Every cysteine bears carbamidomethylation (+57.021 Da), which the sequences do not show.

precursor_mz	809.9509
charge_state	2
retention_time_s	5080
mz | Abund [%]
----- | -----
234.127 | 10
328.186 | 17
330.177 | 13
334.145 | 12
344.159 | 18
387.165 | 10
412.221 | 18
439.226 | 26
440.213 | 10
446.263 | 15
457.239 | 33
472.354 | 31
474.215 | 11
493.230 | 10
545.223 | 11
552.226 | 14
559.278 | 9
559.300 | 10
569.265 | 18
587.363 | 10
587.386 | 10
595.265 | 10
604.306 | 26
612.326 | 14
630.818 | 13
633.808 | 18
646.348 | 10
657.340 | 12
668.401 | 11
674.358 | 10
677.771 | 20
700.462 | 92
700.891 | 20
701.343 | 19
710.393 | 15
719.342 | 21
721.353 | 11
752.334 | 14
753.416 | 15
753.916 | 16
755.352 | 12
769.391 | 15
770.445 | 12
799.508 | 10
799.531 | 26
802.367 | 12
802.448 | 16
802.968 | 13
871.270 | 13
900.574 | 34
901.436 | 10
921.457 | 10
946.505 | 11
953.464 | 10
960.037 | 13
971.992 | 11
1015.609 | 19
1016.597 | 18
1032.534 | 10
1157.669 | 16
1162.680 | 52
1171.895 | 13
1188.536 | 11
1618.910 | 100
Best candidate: LSANAFDTVIDIVLK (confidence 90%)
Mods: none | Explained intensity: 52% | Cleavages seen: 8 of 14 | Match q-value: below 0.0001 | Stretches of unproven order: S2-A5, I12-K15
Fragment ions: 472.354 [y4+], 587.386 [y5+], 700.462 [y6+], 799.531 [y7+], 900.574 [y8+], 1015.609 [y9+], 1162.680 [y10+], 753.416 [y14++], 457.239 [b5+], 604.306 [b6+], 719.342 [b7+], 1032.534 [b10+], 700.891 [y13-H2O++], 439.226 [b5-H2O+], 440.213 [b5-NH3+], 802.367 [b8-H2O+], 901.436 [b9-H2O+], 1618.910 [precursor+], 328.186 [internal-VID], 344.159 [internal-SANA], 753.916 [y14++ iso1]

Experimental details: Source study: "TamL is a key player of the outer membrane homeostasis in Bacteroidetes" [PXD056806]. Sample species: Flavobacterium johnsoniae. Sample conditions: medium: CYE medium. The protease used was trypsin. The spectra were recorded on timsTOF Pro.